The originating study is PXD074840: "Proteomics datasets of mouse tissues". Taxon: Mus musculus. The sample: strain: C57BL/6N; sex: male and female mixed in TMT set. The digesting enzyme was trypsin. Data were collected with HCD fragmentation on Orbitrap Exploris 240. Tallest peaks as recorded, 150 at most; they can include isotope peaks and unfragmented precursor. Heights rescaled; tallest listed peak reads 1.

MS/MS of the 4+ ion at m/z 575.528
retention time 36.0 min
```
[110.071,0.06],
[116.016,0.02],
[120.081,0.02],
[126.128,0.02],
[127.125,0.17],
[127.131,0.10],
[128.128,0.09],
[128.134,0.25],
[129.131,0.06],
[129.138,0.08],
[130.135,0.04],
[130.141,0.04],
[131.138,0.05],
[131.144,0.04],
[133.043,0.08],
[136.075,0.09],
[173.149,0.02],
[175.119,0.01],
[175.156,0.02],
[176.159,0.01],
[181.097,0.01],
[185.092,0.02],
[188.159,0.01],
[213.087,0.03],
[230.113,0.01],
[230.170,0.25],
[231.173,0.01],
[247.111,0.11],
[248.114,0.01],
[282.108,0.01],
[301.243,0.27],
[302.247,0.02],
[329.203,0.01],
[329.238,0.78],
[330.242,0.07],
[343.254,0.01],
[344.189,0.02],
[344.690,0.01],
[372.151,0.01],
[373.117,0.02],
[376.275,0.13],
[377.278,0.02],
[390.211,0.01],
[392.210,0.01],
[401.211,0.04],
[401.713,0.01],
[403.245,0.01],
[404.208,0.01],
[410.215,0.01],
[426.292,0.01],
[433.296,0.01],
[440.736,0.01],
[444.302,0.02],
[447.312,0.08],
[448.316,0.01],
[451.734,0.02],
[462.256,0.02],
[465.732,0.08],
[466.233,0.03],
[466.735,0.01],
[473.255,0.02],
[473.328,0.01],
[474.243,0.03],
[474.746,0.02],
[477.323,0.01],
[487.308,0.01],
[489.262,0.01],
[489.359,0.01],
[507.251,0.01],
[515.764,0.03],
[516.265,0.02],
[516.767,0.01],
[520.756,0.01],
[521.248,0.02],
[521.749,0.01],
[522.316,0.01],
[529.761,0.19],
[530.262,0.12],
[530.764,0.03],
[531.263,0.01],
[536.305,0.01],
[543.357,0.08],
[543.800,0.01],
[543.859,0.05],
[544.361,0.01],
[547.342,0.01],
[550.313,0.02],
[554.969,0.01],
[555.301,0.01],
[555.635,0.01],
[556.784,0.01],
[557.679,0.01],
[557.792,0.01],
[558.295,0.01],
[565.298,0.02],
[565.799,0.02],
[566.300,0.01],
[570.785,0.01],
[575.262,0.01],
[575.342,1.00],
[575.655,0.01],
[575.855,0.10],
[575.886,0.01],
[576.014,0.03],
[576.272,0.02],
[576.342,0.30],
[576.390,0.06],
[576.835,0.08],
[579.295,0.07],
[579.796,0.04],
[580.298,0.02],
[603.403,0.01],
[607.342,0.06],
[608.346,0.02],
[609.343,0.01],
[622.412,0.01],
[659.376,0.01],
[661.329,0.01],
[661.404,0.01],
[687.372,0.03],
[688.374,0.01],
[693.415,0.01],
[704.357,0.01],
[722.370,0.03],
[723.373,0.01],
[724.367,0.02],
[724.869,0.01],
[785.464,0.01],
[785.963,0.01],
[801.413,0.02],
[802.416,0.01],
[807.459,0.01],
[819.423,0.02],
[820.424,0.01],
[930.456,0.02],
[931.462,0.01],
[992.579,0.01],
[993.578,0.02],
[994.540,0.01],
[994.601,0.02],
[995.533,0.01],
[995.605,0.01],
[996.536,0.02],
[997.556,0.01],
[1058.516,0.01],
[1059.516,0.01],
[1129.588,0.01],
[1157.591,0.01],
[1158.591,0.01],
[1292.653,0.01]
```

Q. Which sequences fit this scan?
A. RFVFHNEQVYC(cam)PDC(cam)AK(tmt)
Probability correct: 0.99

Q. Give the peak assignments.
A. y1 at 376.275, y2 at 447.312, y3 at 607.342, y4 at 722.370, y5 at 819.423, y5^2 at 410.215, b3 at 403.245, b4 at 550.313, b5 at 687.372, b5^2 at 344.189, b6 at 801.413, b6^2 at 401.211, b7 at 930.456, b7^2 at 465.732, b8 at 1058.516, b8^2 at 529.761, b9 at 1157.591, b9^2 at 579.295, y4-H2O at 704.357, b6-H2O^2 at 392.210, b8-H2O^2 at 520.756, b8-NH3^2 at 521.248, b9-NH3^2 at 570.785, a4 at 522.316, a5 at 659.376, a9 at 1129.588, int NEQ at 372.151, int C(cam)PD at 373.117, imm. H at 110.071, imm. F at 120.081, imm. C(cam) at 133.043, imm. Y at 136.075, intact tag at 230.170, reporter at 126.128, reporter at 127.125, reporter at 127.131, reporter at 128.128, reporter at 128.134, reporter at 129.131, reporter at 129.138, reporter at 130.135, reporter at 130.141, reporter at 131.138, reporter at 131.144, intact tag 13C at 231.173, b5^2 13C at 344.690, y1 13C at 377.278, b6^2 13C at 401.713, y2 13C at 448.316, b7^2 13C at 466.233, b7^2 13C2 at 466.735, b8-NH3^2 13C at 521.749, b8^2 13C at 530.262, b8^2 13C2 at 530.764, b8^2 13C3 at 531.263, b9^2 13C at 579.796, b9^2 13C2 at 580.298, y3 13C at 608.346, b5 13C at 688.374, y4 13C at 723.373, b6 13C at 802.416, y5 13C at 820.424, b7 13C at 931.462, b8 13C at 1059.516, b9 13C at 1158.591